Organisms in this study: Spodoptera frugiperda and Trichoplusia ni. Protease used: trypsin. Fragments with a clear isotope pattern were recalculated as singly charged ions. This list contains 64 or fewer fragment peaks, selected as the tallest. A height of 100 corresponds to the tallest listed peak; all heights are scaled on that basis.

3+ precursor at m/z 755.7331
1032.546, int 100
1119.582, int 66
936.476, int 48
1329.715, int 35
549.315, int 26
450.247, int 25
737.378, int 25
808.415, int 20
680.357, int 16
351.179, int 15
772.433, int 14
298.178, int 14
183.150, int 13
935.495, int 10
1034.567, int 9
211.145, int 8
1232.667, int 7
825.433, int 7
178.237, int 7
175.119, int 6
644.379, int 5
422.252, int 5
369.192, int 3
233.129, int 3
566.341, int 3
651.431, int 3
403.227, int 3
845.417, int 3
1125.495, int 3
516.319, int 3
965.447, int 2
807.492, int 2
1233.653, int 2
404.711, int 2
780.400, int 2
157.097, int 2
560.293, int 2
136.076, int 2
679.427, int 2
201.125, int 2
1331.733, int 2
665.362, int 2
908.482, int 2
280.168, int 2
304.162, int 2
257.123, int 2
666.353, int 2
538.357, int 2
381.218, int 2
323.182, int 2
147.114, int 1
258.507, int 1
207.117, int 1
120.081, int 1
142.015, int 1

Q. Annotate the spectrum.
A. y8 at 1032.546 | y9 at 1119.582 | b9 at 936.476 | y11 at 1329.715 | b5 at 549.315 | b4 at 450.247 | b7 at 737.378 | b8 at 808.415 | b6 at 680.357 | b3 at 351.179 | y6 at 772.433 | internal PLS at 298.178 | internal PL-CO at 183.150 | y7 at 935.495 | internal PL at 211.145 | y10 at 1232.667 | y1 at 175.119 | y5 at 644.379 | a4 at 422.252 | b7++ at 369.192 | y3 at 403.227 | y4 at 516.319 | b12 at 1233.653 | b8++ at 404.711 | b1 at 157.097 | y9++ at 560.293 | imm(Y) at 136.076 | internal LS at 201.125 | y11++ at 665.362 | y16++ at 908.482 | internal PLS-H2O at 280.168 | y2 at 304.162 | internal QQ at 257.123 | a3 at 323.182

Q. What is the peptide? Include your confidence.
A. [Carbamyl]-LGHVVMGAQPLSPYQQLVER, 90%

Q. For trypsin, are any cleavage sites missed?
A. It has none.